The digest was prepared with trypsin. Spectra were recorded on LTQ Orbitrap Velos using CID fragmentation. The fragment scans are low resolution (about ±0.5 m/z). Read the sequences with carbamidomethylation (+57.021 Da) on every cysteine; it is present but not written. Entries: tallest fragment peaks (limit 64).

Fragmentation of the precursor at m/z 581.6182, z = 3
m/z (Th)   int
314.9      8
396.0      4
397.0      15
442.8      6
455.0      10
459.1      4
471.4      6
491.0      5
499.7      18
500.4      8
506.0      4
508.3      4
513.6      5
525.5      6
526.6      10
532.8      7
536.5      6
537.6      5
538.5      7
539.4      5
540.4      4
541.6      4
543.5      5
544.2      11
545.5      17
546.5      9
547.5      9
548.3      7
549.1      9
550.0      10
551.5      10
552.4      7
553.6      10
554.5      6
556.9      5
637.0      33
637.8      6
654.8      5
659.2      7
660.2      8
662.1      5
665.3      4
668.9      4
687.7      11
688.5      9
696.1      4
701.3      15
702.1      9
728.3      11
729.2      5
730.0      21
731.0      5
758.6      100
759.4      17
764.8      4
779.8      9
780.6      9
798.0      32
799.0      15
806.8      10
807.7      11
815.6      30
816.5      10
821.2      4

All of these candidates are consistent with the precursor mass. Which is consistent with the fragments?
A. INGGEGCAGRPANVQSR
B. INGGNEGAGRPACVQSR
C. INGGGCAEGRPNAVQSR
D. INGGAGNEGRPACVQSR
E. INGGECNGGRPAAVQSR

Choice E, INGGECNGGRPAAVQSR. Matched b and y ion counts: 9 for A, 6 for B, 7 for C, 6 for D and 11 for E.

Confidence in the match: confident
Matched peaks:
| m/z | ion |
|---|---|
| 442.8 | y8(2+) |
| 544.2 | y16(3+) |
| 637.0 | y12(2+) |
| 701.3 | y13(2+) |
| 728.3 | y7 |
| 729.2 | y7+i |
| 730.0 | y14(2+) |
| 758.6 | y15(2+) |
| 815.6 | y16(2+) |